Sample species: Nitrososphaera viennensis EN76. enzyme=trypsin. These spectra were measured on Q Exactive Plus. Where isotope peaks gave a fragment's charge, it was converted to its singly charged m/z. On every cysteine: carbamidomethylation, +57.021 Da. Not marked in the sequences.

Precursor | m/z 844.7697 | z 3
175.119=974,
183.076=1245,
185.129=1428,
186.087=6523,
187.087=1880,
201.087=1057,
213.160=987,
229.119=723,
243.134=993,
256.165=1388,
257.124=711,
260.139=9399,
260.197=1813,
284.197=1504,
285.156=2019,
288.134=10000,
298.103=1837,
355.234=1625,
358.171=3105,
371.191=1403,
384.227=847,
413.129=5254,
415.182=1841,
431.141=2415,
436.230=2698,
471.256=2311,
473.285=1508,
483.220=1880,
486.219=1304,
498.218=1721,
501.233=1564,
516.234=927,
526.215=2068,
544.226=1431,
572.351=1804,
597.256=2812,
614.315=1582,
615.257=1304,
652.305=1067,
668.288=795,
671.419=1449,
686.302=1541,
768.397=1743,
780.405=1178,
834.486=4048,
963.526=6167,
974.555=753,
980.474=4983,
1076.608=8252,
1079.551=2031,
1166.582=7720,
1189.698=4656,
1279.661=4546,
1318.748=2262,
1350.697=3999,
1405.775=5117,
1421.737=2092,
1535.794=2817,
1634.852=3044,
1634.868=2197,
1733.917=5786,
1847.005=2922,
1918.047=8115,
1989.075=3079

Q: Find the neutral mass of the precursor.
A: The value is 2531.287 Da, the product of (m/z − 1.00728) and 3.

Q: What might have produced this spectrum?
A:
1) EADDLAAIVVNAALSVAEKTDGGFR 0.99

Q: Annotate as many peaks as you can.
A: 175.119 y1, 436.230 y4, 652.305 y6, 780.405 y7, 980.474 y9, 1079.551 y10, 1166.582 y11, 1279.661 y12, 1350.697 y13, 1421.737 y14, 1535.794 y15, 768.397 y15^2, 1634.852 y16, 1733.917 y17, 1847.005 y18, 1918.047 y19, 1989.075 y20, 201.087 b2, 431.141 b4, 544.226 b5, 615.257 b6, 686.302 b7, 183.076 b2-H2O, 298.103 b3-H2O, 413.129 b4-H2O, 526.215 b5-H2O, 597.256 b6-H2O, 668.288 b7-H2O, 516.234 a5, 185.129 int LA, 186.087 int NA, 213.160 int IV, 229.119 int DL, 256.165 int LAA, 257.124 int NAA, 284.197 int AIV, 285.156 int VNA, 355.234 int AAIV, 371.191 int DLAA, 384.227 int VVNA, 415.182 int ADDL

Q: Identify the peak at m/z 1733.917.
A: m/z: 1733.917 | Ion: y17 | Description: the last 17 residues (VVNAALSVAEKTDGGFR), charge 1+

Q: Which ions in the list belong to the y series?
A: y1, y4, y6, y7, y9, y10, y11, y12, y13, y14, y15, y16, y17, y18, y19 and y20.

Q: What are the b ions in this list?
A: b2, b4, b5, b6 and b7.